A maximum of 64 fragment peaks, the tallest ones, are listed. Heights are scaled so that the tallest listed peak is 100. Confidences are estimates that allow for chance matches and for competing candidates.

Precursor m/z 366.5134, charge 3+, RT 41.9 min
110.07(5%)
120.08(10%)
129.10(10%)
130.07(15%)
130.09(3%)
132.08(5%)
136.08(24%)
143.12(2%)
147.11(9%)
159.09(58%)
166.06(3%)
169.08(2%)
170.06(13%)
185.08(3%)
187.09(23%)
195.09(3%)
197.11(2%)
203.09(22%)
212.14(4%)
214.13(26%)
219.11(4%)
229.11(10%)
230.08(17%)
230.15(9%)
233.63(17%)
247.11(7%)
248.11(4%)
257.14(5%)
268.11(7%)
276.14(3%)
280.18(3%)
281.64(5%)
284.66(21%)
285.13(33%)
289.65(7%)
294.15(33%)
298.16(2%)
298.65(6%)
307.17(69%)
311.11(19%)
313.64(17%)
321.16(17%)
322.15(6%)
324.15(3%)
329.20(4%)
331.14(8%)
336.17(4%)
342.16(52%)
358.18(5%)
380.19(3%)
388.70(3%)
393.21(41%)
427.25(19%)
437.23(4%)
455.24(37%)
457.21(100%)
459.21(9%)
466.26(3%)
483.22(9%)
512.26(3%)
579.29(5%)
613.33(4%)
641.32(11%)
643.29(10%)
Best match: FHGLWYM[Oxidation]K (near certain, 99%)
Formula: C54H72N12O11S; Calculated monoisotopic mass: 1096.5164 Da; Explained intensity: 63%; Backbone bonds with an ion: 6 of 7; Protein: Toll-like receptor 2 (TLR2, O60603); Organism: Homo sapiens
Ion assignments: 110.07: immonium H, 120.08: immonium F, 129.10: y(1)-H2O+, 130.09: y(1)-NH3+, 136.08: immonium Y, 147.11: y(1)+, 159.09: immonium W, 195.09: internal HG, 197.11: y(3)-CH4SO++, 229.11: y(3)++, 230.15: y(2)-CH4SO+, 257.14: a(2)+, 276.14: y(2)-H2O+, 285.13: b(2)+, 294.15: y(2)+, 311.11: internal YM[Oxidation], 313.64: y(4)-NH3++, 321.16: b(5)++, 322.15: y(4)++, 324.15: b(3)-H2O+, 342.16: b(3)+, 393.21: y(3)-CH4SO+, 427.25: a(4)+, 437.23: b(4)-H2O+, 455.24: b(4)+, 457.21: y(3)+, 579.29: y(4)-CH4SO+, 613.33: a(5)+, 641.32: b(5)+, 643.29: y(4)+

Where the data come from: Material from Homo sapiens was analysed. Digestion of the proteins employed trypsin. Fragmentation by HCD.